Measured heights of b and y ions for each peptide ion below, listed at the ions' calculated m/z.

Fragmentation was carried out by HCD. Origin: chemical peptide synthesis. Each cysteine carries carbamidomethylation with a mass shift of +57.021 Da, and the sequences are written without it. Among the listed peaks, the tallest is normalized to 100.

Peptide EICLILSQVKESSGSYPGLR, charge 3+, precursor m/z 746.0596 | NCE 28
1180.596 / 10 = y11
1052.501 / 19 = y10
997.522 / 58 = y18++
923.458 / 22 = y9
917.507 / 39 = y17++
860.965 / 72 = y16++
836.426 / 18 = y8
804.423 / 100 = y15++
749.394 / 23 = y7
747.881 / 59 = y14++
704.365 / 6 = y13++
692.373 / 9 = y6
640.336 / 10 = y12++
629.333 / 9 = b5
605.341 / 7 = y5
590.801 / 16 = y11++
516.249 / 16 = b4
442.277 / 27 = y4
403.165 / 19 = b3
243.134 / 18 = b2
175.119 / 10 = y1

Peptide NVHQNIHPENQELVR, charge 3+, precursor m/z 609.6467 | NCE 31
1348.697 / 6 = y11
1234.654 / 3 = y10
1121.570 / 12 = y9
984.511 / 100 = y8
887.458 / 20 = y7
856.945 / 1 = y14++
843.422 / 16 = b7
807.411 / 85 = y13++
777.376 / 3 = b13++
758.416 / 33 = y6
738.881 / 30 = y12++
720.834 / 7 = b12++
706.363 / 30 = b6
674.852 / 12 = y11++
656.313 / 2 = b11++
644.373 / 7 = y5
617.831 / 2 = y10++
593.279 / 17 = b5
592.284 / 10 = b10++
561.289 / 14 = y9++
535.262 / 5 = b9++
516.314 / 6 = y4
492.759 / 98 = y8++
479.236 / 6 = b4
422.215 / 10 = b7++
387.271 / 9 = y3
351.178 / 14 = b3
274.187 / 3 = y2
214.119 / 10 = b2
175.119 / 16 = y1

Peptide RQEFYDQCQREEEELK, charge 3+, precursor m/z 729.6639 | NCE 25
1020.939 / 41 = b15++
1015.942 / 4 = y15++
967.427 / 1 = b7
964.397 / 100 = b14++
951.912 / 1 = y14++
899.876 / 18 = b13++
887.391 / 3 = y13++
839.368 / 37 = b6
835.355 / 11 = b12++
776.367 / 2 = y6
770.833 / 6 = b11++
732.325 / 2 = y11++
706.312 / 4 = b10++
674.812 / 71 = y10++
647.325 / 2 = y5
610.782 / 1 = y9++
564.232 / 1 = b8++
561.278 / 2 = b4
518.282 / 7 = y4
414.210 / 4 = b3
389.239 / 7 = y3
260.197 / 56 = y2
147.113 / 25 = y1

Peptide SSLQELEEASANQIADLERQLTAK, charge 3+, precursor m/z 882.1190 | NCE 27
1179.101 / 23 = y21++
1144.632 / 20 = y10
1115.072 / 68 = y20++
1050.550 / 73 = y19++
994.008 / 100 = y18++
929.487 / 63 = y17++
864.966 / 42 = y16++
829.447 / 46 = y15++
787.383 / 15 = b7
785.931 / 12 = y14++
750.412 / 12 = y13++
658.341 / 17 = b6
545.257 / 29 = b5
416.214 / 16 = b4
288.155 / 5 = b3
175.071 / 7 = b2
147.113 / 12 = y1

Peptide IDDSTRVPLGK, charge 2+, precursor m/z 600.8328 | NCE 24
1087.574 / 20 = y10
1054.553 / 20 = b10
997.531 / 37 = b9
972.547 / 23 = y9
884.447 / 3 = b8
857.520 / 9 = y8
787.394 / 39 = b7
770.488 / 6 = y7
688.326 / 12 = b6
669.441 / 5 = y6
544.291 / 34 = y10++
527.780 / 2 = b10++
513.340 / 8 = y5
499.269 / 3 = b9++
486.777 / 100 = y9++
442.727 / 4 = b8++
431.177 / 2 = b4
429.264 / 29 = y8++
414.271 / 43 = y4
394.201 / 3 = b7++
344.145 / 6 = b3
317.218 / 4 = y3
229.118 / 17 = b2
204.134 / 42 = y2
147.113 / 16 = y1

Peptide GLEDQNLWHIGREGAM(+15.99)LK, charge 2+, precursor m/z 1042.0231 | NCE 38
1313.678 / 24 = y11
1206.590 / 25 = b10
1127.599 / 84 = y10
1093.506 / 95 = b9
990.540 / 66 = y9
956.447 / 21 = b8
892.449 / 18 = y15++
877.456 / 100 = y8
838.911 / 20 = b15++
770.368 / 55 = b7
543.241 / 24 = b5
535.291 / 17 = y5
415.182 / 26 = b4
407.232 / 15 = y3
300.155 / 27 = b3
260.197 / 56 = y2
171.113 / 70 = b2
147.113 / 53 = y1

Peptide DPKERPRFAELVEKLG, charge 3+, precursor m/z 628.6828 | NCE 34
848.462 / 70 = b14++
784.415 / 100 = b13++
719.894 / 49 = b12++
707.912 / 4 = y12++
670.359 / 37 = b11++
613.817 / 27 = b10++
440.243 / 3 = b7++
317.218 / 14 = y3
189.123 / 60 = y2

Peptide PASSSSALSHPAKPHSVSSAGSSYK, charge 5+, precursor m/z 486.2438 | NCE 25
925.437 / 1 = b10
788.378 / 1 = b9
786.363 / 2 = y8
771.887 / 2 = b16++
751.884 / 7 = y15++
728.371 / 2 = b15++
701.346 / 1 = b8
699.331 / 2 = y7
695.684 / 2 = y21+++
677.668 / 1 = b22+++
666.673 / 5 = y20+++
648.657 / 12 = b21+++
637.662 / 15 = y19+++
629.650 / 18 = b20+++
613.983 / 17 = y18+++
612.299 / 12 = y6
605.971 / 79 = b19+++
603.791 / 1 = y12++
576.960 / 27 = b18+++
576.288 / 7 = y17+++
547.950 / 9 = b17+++
547.278 / 4 = y16+++
547.267 / 4 = b12++
541.262 / 100 = y5
517.225 / 5 = b6
514.927 / 2 = b16+++
501.591 / 2 = y15+++
485.916 / 30 = b15+++
484.240 / 33 = y4
469.241 / 1 = y14+++
463.222 / 9 = b10++
445.561 / 1 = y13+++
440.230 / 1 = b14+++
430.193 / 6 = b5
397.208 / 35 = y3
350.169 / 1 = y7++
343.161 / 6 = b4
310.176 / 14 = y2
306.653 / 8 = y6++
271.134 / 16 = y5++
256.129 / 7 = b3
242.624 / 17 = y4++
199.108 / 2 = y3++
169.097 / 24 = b2
147.113 / 9 = y1

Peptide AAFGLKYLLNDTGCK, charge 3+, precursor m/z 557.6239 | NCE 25
1211.609 / 1 = y10
1083.514 / 5 = y9
977.582 / 5 = b9
920.451 / 4 = y8
864.498 / 25 = b8
807.367 / 14 = y7
800.414 / 9 = y14++
764.895 / 100 = y13++
751.414 / 15 = b7
694.282 / 58 = y6
691.361 / 64 = y12++
662.850 / 12 = y11++
654.353 / 3 = b12++
606.308 / 13 = y10++
603.830 / 1 = b11++
588.350 / 3 = b6
580.240 / 24 = y5
546.316 / 2 = b10++
489.295 / 1 = b9++
465.213 / 23 = y4
460.729 / 1 = y8++
460.255 / 4 = b5
432.753 / 2 = b8++
404.187 / 8 = y7++
376.211 / 1 = b7++
364.165 / 10 = y3
347.645 / 8 = y6++
347.171 / 4 = b4
307.143 / 2 = y2
290.623 / 1 = y5++
290.150 / 6 = b3
147.113 / 4 = y1
143.081 / 28 = b2

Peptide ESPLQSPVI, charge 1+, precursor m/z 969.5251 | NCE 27
838.430 / 16 = b8
753.451 / 100 = y7
642.309 / 63 = b6
555.277 / 28 = b5
543.314 / 19 = y5
415.255 / 61 = y4
328.223 / 48 = y3

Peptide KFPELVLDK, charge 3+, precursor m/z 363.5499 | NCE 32
615.350 / 9 = b5
502.266 / 24 = b4
474.292 / 30 = y4
375.224 / 73 = y3
373.223 / 29 = b3
276.171 / 17 = b2
262.140 / 100 = y2
147.113 / 86 = y1